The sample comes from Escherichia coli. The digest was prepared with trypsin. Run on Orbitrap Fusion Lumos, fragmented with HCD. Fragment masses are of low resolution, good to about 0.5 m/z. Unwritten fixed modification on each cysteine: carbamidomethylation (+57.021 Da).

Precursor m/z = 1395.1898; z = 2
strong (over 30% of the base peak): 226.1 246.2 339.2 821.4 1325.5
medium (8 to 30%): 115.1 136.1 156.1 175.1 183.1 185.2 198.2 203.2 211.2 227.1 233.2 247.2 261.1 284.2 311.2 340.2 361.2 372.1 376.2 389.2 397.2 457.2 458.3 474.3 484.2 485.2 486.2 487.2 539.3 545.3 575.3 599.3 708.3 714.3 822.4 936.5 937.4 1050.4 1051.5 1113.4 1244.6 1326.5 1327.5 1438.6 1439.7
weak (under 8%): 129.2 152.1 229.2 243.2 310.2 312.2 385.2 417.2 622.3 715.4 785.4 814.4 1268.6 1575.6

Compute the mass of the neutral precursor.
2788.365 Da, found by subtracting 1.00728 from the m/z and multiplying the difference by 2.

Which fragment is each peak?
y2 +AR (246.2), y3 +D (361.2), y4 +L (474.3), y5 +A (545.3), y6 +Y (708.3), y7 +L (821.4), y8 +D (936.5), y9 +D (1051.5), y11 +GC (1268.6), y12 +G (1325.5), y13 +I (1438.6), y14 +H (1575.6), y22^2+ (1244.6), b2 +TT (203.2), y2-NH3 (229.2), y4-NH3 (457.2), b2-H2O (185.2), b3-H2O (284.2), b6-H2O (622.3), y1 or a2 (175.1), imm(Y) (136.1), y7 M+1 (822.4), y8 M+1 (937.4), y12 M+1 (1326.5), y13 M+1 (1439.7)

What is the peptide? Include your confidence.
1) TTVPQIFIDAQHIGGCDDLYALDAR - 0.90

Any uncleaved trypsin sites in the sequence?
No, none.